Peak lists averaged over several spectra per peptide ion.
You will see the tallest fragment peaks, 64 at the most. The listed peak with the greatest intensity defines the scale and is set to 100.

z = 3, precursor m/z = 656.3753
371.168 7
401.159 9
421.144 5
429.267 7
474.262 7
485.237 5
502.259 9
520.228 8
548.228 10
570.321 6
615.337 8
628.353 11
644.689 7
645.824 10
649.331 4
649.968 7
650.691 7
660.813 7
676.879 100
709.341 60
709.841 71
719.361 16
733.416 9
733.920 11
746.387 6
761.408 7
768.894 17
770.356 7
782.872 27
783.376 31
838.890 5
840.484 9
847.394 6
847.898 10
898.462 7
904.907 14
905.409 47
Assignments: b3-H2O (371.168) | internal-TTLI (429.267) | a4 (474.262) | b4 (502.259) | b5 (615.337) | y11^2+ (628.353) | precursor-NH3^3+ (650.691) | y12^2+ (676.879) | y13^2+ (733.416) | y13^2+ isotope (733.920) | y6 (746.387) | y15^2+ (840.484)
Likeliest peptide: WTTLIPPITVVHVPEHK
Confidence: fairly confident
Elemental formula: C94H147N23O23 | Monoisotopic mass: 1966.1040 Da | Cleavages seen: 5 of 16 | Order taken from the database: W1-T2, T3-L4, P7-V11, H12-K17

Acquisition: Sample source (organism): Zea mays. Note that fragmentation was by CID.